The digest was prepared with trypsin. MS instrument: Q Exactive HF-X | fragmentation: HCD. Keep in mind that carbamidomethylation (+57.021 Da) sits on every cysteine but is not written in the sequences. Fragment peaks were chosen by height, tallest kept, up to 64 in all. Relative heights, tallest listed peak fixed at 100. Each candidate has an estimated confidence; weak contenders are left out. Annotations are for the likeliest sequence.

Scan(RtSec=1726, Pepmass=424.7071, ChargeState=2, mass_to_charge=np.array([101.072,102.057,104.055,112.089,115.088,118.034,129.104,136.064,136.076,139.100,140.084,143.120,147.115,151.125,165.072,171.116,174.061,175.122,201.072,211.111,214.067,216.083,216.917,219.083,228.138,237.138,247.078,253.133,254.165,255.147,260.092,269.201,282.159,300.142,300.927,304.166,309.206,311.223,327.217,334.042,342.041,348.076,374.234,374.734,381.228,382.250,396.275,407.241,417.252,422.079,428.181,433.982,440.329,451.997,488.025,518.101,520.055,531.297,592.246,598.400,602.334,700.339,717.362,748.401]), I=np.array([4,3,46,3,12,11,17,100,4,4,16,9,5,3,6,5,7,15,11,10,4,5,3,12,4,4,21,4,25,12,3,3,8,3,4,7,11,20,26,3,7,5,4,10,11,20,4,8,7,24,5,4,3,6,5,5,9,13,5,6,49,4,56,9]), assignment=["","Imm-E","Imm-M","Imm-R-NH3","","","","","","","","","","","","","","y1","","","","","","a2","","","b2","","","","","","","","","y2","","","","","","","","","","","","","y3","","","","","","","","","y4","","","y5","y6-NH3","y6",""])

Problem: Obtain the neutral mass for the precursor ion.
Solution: Evaluating 2 × (m/z − 1.00728) gives 847.400 Da.

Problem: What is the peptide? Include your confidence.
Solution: MDANIER
Confidence: near certain, 99%
Other contenders: nothing close

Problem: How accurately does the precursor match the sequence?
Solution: Calculated m/z: 424.7002; error: +16.3 ppm.

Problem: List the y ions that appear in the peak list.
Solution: y1, y2, y3, y4, y5 and y6.

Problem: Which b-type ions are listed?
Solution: b2.